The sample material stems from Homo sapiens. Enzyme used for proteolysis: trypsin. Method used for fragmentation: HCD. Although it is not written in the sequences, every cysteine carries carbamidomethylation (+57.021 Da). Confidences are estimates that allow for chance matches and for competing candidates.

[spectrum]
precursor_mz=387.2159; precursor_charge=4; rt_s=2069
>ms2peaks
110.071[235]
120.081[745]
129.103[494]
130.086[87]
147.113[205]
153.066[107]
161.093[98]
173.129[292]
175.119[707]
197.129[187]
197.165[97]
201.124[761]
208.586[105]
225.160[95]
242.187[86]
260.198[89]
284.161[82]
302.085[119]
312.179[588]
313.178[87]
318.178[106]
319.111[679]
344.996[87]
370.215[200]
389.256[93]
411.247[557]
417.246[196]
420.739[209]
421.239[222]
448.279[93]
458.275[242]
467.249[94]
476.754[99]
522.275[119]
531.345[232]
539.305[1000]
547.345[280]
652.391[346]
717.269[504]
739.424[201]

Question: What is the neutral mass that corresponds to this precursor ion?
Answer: A neutral mass of 1544.834 Da follows from (m/z − 1.00728) × 4.

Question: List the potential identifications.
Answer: {"KLFSTETSLQVHR": 0.99}

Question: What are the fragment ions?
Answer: 110.071 is immonium H, 120.081 is immonium F, 173.129 is int SL-CO, 175.119 is y1, 201.124 is int SL, 225.160 is b2-NH3, 242.187 is b2, 312.179 is y2, 370.215 is y6^2, 389.256 is b3, 411.247 is y3, 420.739 is y7^2, 421.239 is y7^2 13C, 458.275 is b4-H2O, 522.275 is y4-NH3, 539.305 is y4, 652.391 is y5, 739.424 is y6

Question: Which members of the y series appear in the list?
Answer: y1, y2, y3, y4, y5, y6 and y7.

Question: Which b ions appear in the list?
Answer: b2 and b3.